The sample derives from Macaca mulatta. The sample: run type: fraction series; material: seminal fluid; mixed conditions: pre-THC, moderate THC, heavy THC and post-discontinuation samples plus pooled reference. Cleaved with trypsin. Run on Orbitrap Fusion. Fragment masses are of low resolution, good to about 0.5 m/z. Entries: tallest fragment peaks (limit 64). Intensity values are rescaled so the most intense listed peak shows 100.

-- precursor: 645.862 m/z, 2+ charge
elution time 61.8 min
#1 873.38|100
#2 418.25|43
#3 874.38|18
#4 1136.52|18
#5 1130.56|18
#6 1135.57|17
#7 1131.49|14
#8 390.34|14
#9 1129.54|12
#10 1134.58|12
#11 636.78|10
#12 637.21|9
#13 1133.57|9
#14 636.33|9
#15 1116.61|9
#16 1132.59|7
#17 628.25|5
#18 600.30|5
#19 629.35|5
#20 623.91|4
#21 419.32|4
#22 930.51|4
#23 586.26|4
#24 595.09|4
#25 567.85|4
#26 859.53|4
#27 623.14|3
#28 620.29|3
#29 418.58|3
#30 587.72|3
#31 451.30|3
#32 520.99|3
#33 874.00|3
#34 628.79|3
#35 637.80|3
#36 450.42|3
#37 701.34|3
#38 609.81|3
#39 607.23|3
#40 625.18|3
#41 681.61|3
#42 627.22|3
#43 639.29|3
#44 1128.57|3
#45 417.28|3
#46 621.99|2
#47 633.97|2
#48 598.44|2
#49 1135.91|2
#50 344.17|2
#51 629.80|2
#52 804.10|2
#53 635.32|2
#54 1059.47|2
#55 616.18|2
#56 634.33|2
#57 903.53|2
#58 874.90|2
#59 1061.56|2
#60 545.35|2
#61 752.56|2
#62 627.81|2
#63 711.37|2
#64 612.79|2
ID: [TMTpro]-IPAC[Carbamidomethyl]LAGER
ID confidence: 90%
Close rivals: [TMTpro]-LPAALC[Carbamidomethyl]DAR, probability 5%
The fragments do not clearly separate these candidates.
Mods: a TMTpro tag on the N-terminus and carbamidomethylation on C4 | Monoisotopic mass: 1289.7086 Da | Observed mass: 1289.709 Da | Order not shown by the fragments: P2-A3, G7-E8
Marked peaks (best match):
#1 873.38|100 y8
#2 418.25|43 b1
#3 874.38|18 ?
#4 1136.52|18 ?
#5 1130.56|18 ?
#6 1135.57|17 ?
#7 1131.49|14 ?
#8 390.34|14 a1
#9 1129.54|12 ?
#10 1134.58|12 ?
#11 636.78|10 parent-H2O 2+
#12 637.21|9 ?
#13 1133.57|9 ?
#14 636.33|9 ?
#15 1116.61|9 b8
#16 1132.59|7 ?
#17 628.25|5 ?
#18 600.30|5 ?
#19 629.35|5 ?
#20 623.91|4 ?
#21 419.32|4 ?
#22 930.51|4 b6
#23 586.26|4 b3
#24 595.09|4 ?
#25 567.85|4 ?
#26 859.53|4 b5
#27 623.14|3 ?
#28 620.29|3 ?
#29 418.58|3 ?
#30 587.72|3 ?
#31 451.30|3 ?
#32 520.99|3 ?
#33 874.00|3 ?
#34 628.79|3 ?
#35 637.80|3 ?
#36 450.42|3 ?
#37 701.34|3 ?
#38 609.81|3 ?
#39 607.23|3 ?
#40 625.18|3 ?
#41 681.61|3 ?
#42 627.22|3 ?
#43 639.29|3 ?
#44 1128.57|3 ?
#45 417.28|3 ?
#46 621.99|2 ?
#47 633.97|2 ?
#48 598.44|2 ?
#49 1135.91|2 ?
#50 344.17|2 ?
#51 629.80|2 ?
#52 804.10|2 ?
#53 635.32|2 ?
#54 1059.47|2 ?
#55 616.18|2 ?
#56 634.33|2 ?
#57 903.53|2 ?
#58 874.90|2 ?
#59 1061.56|2 ?
#60 545.35|2 y5
#61 752.56|2 ?
#62 627.81|2 ?
#63 711.37|2 ?
#64 612.79|2 ?